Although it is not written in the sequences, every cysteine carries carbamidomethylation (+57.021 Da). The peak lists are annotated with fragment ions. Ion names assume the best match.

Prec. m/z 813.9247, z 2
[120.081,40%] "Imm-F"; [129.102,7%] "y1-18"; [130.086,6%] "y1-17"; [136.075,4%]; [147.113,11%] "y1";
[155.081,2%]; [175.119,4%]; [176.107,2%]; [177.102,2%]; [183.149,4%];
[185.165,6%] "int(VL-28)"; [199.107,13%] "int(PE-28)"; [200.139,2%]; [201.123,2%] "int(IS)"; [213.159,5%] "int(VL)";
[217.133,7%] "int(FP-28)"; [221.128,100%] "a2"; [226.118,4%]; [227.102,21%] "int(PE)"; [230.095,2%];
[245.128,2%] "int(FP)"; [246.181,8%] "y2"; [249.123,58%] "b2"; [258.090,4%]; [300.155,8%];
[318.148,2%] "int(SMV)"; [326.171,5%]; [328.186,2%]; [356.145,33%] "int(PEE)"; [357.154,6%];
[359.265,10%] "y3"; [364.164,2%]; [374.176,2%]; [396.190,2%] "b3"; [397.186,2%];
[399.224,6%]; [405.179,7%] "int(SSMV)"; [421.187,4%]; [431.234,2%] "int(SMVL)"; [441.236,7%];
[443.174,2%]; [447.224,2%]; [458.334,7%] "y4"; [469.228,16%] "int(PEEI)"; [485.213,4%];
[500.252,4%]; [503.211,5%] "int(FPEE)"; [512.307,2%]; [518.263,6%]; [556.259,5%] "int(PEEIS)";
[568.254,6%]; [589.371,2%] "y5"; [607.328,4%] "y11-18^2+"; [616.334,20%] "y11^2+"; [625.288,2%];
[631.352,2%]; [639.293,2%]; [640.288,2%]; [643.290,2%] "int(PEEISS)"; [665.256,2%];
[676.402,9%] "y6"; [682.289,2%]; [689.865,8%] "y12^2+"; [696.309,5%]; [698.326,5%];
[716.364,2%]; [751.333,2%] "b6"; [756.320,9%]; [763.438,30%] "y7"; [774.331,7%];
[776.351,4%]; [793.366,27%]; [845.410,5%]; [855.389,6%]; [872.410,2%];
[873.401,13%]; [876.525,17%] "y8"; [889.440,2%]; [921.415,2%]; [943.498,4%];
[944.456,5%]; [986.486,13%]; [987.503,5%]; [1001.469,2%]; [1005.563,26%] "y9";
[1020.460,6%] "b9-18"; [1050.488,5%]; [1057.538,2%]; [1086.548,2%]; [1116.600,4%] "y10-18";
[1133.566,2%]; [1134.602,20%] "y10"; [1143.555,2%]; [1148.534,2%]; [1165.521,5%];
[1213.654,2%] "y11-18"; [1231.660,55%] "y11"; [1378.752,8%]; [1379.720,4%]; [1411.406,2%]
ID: TFFPEEISSMVLVK
Est. probability: 0.99
Elemental formula: C76H119N15O22S
Mass error: -1.6 ppm
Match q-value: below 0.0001

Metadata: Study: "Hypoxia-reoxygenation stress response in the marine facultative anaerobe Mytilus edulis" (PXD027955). In terms of species, the sample is from Mytilus edulis. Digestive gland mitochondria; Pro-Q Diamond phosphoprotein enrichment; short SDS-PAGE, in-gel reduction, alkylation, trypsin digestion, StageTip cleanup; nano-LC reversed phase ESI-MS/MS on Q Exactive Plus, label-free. The sample: material: digestive gland mitochondria; extract: phosphoprotein enrichment; treatment: hypoxia-reoxygenation (10 min anoxia, 15 min reoxygenation). The protease here was trypsin.